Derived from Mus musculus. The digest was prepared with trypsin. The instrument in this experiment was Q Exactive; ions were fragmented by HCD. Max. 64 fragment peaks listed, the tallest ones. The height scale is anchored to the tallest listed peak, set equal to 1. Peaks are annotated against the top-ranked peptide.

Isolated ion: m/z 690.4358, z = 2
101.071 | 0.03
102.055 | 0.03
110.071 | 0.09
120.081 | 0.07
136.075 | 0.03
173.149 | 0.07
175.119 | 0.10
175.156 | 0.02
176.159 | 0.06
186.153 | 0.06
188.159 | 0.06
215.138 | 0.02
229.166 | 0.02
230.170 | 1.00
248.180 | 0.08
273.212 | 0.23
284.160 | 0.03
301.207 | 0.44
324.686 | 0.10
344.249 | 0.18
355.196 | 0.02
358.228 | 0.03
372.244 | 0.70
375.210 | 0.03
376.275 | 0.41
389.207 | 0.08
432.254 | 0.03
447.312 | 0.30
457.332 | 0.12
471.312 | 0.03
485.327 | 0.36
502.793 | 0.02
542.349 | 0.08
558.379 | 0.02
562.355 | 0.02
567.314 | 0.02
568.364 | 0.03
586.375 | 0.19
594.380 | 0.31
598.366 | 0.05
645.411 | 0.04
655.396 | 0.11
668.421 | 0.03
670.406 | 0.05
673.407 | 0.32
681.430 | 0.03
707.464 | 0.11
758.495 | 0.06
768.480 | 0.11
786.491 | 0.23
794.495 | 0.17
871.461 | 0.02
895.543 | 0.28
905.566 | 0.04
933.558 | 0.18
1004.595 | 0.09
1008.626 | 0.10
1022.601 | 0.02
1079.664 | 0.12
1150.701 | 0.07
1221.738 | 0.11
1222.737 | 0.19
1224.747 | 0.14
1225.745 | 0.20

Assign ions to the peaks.
376.28 y1+; 447.31 y2+; 1008.63 y5+; 1079.66 y6+; 301.21 b1+; 372.24 b2+; 933.56 b5+; 1004.60 b6+; 273.21 a1+; 344.25 a2+; 905.57 a5+; 681.43 parent-H2O++; 230.17 intact tag

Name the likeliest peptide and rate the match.
  (tmt)-AAM(ox)GK(tmt)AK(tmt) (confidence 0.90)

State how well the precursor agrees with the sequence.
Using the theoretical m/z of 690.4360, one obtains an error of -0.3 ppm.